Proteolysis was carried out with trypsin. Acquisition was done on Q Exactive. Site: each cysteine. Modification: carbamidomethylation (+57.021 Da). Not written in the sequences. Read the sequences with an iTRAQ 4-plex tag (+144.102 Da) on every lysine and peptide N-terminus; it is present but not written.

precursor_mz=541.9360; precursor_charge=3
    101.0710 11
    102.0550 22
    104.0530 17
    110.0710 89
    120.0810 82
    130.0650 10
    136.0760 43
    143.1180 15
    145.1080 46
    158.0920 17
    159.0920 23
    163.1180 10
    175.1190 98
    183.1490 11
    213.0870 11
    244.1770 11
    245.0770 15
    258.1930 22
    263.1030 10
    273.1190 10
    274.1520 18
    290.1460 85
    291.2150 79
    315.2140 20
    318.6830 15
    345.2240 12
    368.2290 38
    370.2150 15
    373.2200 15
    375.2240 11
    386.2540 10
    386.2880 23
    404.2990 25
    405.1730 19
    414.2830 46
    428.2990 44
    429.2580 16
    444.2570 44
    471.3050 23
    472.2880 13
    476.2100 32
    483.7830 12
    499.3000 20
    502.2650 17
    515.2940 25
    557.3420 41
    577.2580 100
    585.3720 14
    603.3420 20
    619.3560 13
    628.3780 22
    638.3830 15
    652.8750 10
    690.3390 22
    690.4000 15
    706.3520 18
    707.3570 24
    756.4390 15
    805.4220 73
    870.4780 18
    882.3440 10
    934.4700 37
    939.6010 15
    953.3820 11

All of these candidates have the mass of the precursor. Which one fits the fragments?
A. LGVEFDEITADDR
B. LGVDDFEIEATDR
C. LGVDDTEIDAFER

A = LGVEFDEITADDR.

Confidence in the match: 0.99
Fragment annotation: [(577.26, "y5"), (175.12, "y1"), (290.15, "y2"), (120.08, "imm(F)"), (805.42, "b6"), (145.11, "cleaved tag"), (414.28, "b3"), (934.47, "b7"), (476.21, "y4"), (386.29, "a3"), (258.19, "b1"), (102.06, "imm(E)"), (690.34, "y6"), (315.21, "b2"), (405.17, "y3"), (158.09, "y1-NH3"), (245.08, "internal DE"), (690.40, "b5"), (263.10, "internal FD"), (273.12, "y2-NH3")]